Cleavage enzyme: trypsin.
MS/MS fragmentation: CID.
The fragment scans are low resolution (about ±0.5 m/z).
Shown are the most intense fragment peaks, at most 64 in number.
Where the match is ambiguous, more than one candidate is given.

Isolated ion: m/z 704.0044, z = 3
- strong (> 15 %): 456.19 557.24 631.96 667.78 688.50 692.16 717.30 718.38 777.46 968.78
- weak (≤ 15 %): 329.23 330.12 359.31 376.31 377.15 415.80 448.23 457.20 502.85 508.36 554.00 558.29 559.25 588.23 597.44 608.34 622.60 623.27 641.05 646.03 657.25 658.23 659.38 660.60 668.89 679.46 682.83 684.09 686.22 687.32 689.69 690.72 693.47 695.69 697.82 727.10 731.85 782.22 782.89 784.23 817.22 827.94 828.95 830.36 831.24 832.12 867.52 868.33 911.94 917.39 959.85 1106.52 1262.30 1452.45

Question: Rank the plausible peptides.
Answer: [+229.1629]-SLEEEC[+57.0215]ESSLC[+57.0215]TPALR (almost certain, 99%)

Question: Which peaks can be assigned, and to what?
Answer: {"415.80": "y(7)++", "456.19": "y(4)", "457.20": "y(4) isotope", "502.85": "y(9)++", "554.00": "b(7)++", "557.24": "y(5)", "588.23": "b(8)-H2O++", "597.44": "b(8)++", "631.96": "b(9)-H2O++", "688.50": "b(10)-H2O++", "717.30": "y(6)", "718.38": "y(6) isotope", "777.46": "b(11)++", "817.22": "b(5)", "827.94": "b(12)++", "830.36": "y(7)", "831.24": "y(7) isotope", "911.94": "b(14)++", "917.39": "y(8)", "968.78": "b(15)++", "1106.52": "b(7)"}

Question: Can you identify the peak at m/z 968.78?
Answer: Identity of m/z 968.78: b(15)++ - the first 15 residues (SLEEECESSLCTPAL), charge 2+.

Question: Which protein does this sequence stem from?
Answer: Protein phosphatase 1 regulatory subunit 21 (Ppp1r21, Q3TDD9), residues 363 to 378.

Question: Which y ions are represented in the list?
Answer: y4, y5, y6, y7, y8 and y9.